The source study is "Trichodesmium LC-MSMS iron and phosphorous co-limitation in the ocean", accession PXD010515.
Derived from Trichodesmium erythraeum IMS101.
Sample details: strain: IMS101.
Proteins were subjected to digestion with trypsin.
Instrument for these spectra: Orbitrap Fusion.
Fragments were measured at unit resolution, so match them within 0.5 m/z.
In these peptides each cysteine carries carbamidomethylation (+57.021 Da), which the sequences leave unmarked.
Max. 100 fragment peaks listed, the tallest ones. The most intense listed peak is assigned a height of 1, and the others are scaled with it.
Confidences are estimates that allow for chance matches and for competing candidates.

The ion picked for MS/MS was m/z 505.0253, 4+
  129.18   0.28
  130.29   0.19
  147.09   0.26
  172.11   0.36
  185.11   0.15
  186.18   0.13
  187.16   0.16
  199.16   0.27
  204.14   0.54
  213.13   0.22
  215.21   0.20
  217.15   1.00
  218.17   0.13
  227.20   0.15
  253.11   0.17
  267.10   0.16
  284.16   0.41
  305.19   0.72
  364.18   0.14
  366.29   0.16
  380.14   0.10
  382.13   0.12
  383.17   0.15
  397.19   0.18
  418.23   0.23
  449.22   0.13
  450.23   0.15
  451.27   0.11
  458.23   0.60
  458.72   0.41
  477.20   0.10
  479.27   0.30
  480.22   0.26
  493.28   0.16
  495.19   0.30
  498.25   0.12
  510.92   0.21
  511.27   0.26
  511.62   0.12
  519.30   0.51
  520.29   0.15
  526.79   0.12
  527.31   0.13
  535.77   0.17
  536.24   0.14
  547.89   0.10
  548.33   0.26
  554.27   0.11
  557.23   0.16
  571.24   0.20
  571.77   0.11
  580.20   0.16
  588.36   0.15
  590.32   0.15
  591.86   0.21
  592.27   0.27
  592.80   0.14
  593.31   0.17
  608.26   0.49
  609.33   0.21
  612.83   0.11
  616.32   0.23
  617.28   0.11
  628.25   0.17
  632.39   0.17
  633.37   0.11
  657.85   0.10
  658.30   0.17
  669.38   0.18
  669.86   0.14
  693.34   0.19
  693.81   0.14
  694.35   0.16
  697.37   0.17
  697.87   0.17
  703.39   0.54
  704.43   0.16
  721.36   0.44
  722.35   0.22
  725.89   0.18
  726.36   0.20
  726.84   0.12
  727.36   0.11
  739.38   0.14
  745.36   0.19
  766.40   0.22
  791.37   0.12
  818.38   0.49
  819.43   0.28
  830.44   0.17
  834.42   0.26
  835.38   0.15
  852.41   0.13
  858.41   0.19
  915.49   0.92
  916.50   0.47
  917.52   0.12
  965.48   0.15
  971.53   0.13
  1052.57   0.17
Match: MLLEHDLLHPDALTITGK
Reliability: very high
Modifications: none
Chemical formula: C90H149N23O27S
Calculated monoisotopic mass: 2016.0714 Da
Error: +0.3 ppm
Backbone bonds with an ion: 14 of 17
Source protein: Dihydroxy-acid dehydratase (ilvD, Q11AD1)
Observed mass: 2016.072 Da
Residues the ladder does not order: M1-L3, E4-H5
Explained peaks:
217.15  a2
915.49  y9
305.19  y3
458.23  y9^2
703.39  y7
204.14  y2
519.30  y5
818.38  y8
916.50  y9 iso1
721.36  b6-18
819.43  y8 iso1
834.42  b7-18
147.09  y1
418.23  y4
722.35  b6-18 iso1
693.34  b12^2
1052.57  y10
697.37  y13^2
632.39  y6
830.44  y15^2
704.43  y7 iso1
520.29  y5 iso1
835.38  b7-18 iso1
965.48  b8
739.38  b6
852.41  b7
526.79  y10^2
657.85  b11^2